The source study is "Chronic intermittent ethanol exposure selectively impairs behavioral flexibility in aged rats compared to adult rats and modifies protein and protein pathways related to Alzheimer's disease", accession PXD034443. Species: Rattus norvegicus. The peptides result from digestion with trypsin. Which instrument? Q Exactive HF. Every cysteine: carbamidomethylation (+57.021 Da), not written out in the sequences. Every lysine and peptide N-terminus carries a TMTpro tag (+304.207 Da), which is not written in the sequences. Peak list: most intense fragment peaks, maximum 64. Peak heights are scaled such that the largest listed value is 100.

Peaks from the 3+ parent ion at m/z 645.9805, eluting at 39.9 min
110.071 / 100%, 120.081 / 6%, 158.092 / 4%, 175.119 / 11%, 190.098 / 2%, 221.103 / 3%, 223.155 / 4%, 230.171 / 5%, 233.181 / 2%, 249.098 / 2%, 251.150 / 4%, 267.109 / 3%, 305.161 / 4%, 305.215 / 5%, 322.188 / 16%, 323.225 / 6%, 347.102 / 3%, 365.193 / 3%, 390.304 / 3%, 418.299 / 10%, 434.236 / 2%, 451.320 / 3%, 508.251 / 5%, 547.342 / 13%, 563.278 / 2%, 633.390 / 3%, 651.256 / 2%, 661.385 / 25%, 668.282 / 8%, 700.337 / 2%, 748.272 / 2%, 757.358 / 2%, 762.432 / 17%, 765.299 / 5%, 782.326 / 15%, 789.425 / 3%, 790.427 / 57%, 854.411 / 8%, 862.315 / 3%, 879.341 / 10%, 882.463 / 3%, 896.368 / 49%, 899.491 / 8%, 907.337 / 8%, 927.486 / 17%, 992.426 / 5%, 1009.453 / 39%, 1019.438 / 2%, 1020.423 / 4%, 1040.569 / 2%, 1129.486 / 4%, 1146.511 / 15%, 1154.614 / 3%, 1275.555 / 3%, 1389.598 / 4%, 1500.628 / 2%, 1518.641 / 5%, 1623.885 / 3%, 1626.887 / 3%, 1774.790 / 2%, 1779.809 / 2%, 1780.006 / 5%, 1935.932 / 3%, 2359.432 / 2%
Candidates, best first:
1. LENEHLNNCGEFR (prob. 99%)
Theoretical neutral mass: 1934.9229 Da
Mass error: -1.7 ppm
Matched intensity: 86%
Source protein: Solute carrier family 53 member 1 (Xpr1, A0A8I6GL93)
Order not fixed by the main ion series: G10-E11
Annotated peaks: imm(H) 110.071 | imm(F) 120.081 | y1-NH3 158.092 | y1 175.119 | int. HL-CO 223.155 | int. EH-H2O 249.098 | int. HL 251.150 | int. EH 267.109 | y2-NH3 305.161 | tag ion 305.215 | y2 322.188 | int. CGE 347.102 | int. HLN 365.193 | a1 390.304 | b1 418.299 | y4 508.251 | b2 547.342 | a3 633.390 | y5-NH3 651.256 | b3 661.385 | y5 668.282 | a4 762.432 | y6-NH3 765.299 | y6 782.326 | b4 790.427 | y7-NH3 879.341 | y7 896.368 | a5 899.491 | b5 927.486 | y8-NH3 992.426 | y8 1009.453 | b6 1040.569 | y9-NH3 1129.486 | y9 1146.511 | b7 1154.614 | y10 1275.555 | y11 1389.598 | y12-H2O 1500.628 | y12 1518.641 | precursor 1935.932